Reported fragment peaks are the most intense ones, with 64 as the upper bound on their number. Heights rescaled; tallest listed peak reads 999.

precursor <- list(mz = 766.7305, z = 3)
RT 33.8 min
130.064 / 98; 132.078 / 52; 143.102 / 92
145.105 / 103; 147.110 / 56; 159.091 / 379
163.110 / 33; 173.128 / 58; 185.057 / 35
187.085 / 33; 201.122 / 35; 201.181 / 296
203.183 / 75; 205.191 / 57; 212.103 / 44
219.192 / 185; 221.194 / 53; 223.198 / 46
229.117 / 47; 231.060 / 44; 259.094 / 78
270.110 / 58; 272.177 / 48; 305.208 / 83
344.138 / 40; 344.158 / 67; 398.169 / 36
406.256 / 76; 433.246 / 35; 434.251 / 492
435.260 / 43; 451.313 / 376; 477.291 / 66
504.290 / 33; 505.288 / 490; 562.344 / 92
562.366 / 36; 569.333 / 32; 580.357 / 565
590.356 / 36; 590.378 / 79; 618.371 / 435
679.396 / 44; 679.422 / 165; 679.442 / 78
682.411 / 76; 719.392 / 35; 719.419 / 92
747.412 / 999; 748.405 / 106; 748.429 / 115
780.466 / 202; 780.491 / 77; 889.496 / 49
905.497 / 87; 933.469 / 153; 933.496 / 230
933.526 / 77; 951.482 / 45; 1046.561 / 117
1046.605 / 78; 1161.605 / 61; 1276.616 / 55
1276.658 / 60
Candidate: [+304.2054]-EALEWLDDNQTVEK[+304.2054]
ID confidence: 99%
Mods: an iTRAQ 8-plex tag on the N-terminus and an iTRAQ 8-plex tag on K14
Chemical formula: C87[13C]14H160N24[15N]2O34
Calculated monoisotopic mass: 2297.2001 Da
Explained intensity: 64%
Bond coverage: 11 of 13
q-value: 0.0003
Observed mass: 2297.170 Da
Order taken from the database: L6-D7, N9-Q10
Labelled peaks: 159.09 -> imm(W) | 173.13 -> int(TV-CO) | 201.12 -> int(TV) | 229.12 -> int(LD) | 231.06 -> int(DD) | 305.21 -> tag ion | 406.26 -> a1 | 434.25 -> b1 | 451.31 -> y1 | 477.29 -> a2 | 505.29 -> b2 | 562.34 -> y2-H2O | 580.36 -> y2 | 590.38 -> a3 | 618.37 -> b3 | 679.42 -> y3 | 719.42 -> a4 | 747.41 -> b4 | 780.47 -> y4 | 905.50 -> a5 | 933.50 -> b5 | 1161.61 -> b7 | 1276.62 -> b8

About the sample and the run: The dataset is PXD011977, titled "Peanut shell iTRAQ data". The sample was sourced from Arachis hypogaea. The digest was prepared with trypsin. Instrument for these spectra: TripleTOF 5600.